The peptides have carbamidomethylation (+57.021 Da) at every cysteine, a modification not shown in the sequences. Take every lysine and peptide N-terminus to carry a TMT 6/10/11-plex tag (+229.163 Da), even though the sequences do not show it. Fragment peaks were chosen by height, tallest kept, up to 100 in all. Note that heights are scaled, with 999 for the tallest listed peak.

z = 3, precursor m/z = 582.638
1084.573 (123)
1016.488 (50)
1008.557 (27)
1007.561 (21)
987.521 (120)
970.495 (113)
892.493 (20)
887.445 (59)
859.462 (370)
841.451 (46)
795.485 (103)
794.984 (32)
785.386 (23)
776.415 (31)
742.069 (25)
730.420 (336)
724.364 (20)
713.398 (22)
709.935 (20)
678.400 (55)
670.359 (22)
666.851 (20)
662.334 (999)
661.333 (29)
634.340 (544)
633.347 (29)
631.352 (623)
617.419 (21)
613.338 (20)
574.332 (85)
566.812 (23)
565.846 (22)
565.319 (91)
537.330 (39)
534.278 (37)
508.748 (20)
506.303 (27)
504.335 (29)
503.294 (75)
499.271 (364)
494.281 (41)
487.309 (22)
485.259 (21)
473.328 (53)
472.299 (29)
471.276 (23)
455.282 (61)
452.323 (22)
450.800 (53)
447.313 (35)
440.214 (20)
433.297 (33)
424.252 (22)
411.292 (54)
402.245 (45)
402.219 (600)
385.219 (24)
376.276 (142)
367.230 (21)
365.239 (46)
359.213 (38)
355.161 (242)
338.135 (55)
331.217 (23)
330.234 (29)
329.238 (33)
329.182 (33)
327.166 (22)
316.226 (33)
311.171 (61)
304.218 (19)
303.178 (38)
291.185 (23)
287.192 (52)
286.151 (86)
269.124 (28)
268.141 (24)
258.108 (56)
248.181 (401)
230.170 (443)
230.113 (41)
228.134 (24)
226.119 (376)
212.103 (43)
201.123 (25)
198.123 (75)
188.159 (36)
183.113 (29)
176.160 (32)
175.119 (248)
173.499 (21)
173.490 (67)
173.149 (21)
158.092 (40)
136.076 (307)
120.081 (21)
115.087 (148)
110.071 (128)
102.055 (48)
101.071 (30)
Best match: GDPYPQEVGATVQR (99%)
Molecular formula: C73[13C]4H121N20[15N]O25
Stretches of unproven order: none
Peak assignments:
101.071,imm. Q
102.055,imm. E
136.076,imm. Y
158.092,y1-NH3
175.119,y1
183.113,int(TV-H2O)
198.123,int(PQ-CO)
201.123,int(TV)
212.103,int(GAT-H2O)
226.119,int(PQ)
228.134,int(VQ)
230.113,int(GAT)
230.170,cleaved tag
258.108,int(QE)
286.151,y2-NH3
287.192,b1
303.178,y2
311.171,int(TVQ-H2O)
329.182,int(TVQ)
355.161,int(PQE)
385.219,y3-NH3
402.219,b2
402.245,y3
471.276,a3
485.259,y9-H2O²⁺
499.271,b3
503.294,y4
534.278,y10-NH3²⁺
574.332,y5
613.338,y6-H2O
631.352,y6
634.340,a4
662.334,b4
713.398,y7-NH3
730.420,y7
841.451,y8-H2O
859.462,y8
887.445,b6
970.495,y9-NH3
987.521,y9
1016.488,b7
1084.573,y10

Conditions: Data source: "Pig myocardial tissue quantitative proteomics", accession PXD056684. Source organism: Sus scrofa domesticus. Sample conditions: strain: Large White; material: myocardial tissue. Digest: trypsin. Spectra were acquired by HCD fragmentation; the instrument was Orbitrap Fusion.